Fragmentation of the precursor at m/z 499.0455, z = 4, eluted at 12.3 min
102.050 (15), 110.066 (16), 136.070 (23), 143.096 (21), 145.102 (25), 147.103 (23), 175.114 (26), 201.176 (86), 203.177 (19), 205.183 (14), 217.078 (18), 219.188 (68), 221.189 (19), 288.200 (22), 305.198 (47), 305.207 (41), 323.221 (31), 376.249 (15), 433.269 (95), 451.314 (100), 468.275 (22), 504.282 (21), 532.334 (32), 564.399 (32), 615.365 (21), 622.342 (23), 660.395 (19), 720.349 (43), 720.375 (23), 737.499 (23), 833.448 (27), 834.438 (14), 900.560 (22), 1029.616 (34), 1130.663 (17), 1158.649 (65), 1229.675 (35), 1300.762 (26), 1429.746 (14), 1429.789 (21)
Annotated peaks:
| m/z | ion |
|---|---|
| 451.314 | y1 +K[+304.2054] |
| 564.399 | y2 +L |
| 468.275 | b1 +[+304.2054]-Y |
| 900.560 | b2 +K[+304.2054] |
| 1029.616 | b3 +E |
| 1158.649 | b4 +E |
| 1229.675 | b5 +A |
| 615.365 | b5²⁺ |
| 1429.789 | b7 +AE |
| 1130.663 | a4 |
Suggested sequence: [+304.2054]-YK[+304.2054]EEAAELK[+304.2054] - confident, 99%
Modifications: an iTRAQ 8-plex tag on the N-terminus, an iTRAQ 8-plex tag on K2 and an iTRAQ 8-plex tag on K9
Chemical formula: C69[13C]21H149N20[15N]3O26
Theoretical neutral mass: 1992.1660 Da
Error: -6.6 ppm
Cleavages seen: 7 of 8
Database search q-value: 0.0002
Measured neutral mass: 1992.153 Da
Order taken from the database: A6-E7

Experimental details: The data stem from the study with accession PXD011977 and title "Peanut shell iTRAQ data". Species of origin: Arachis hypogaea. Digest: trypsin. What were the spectra measured on? TripleTOF 5600.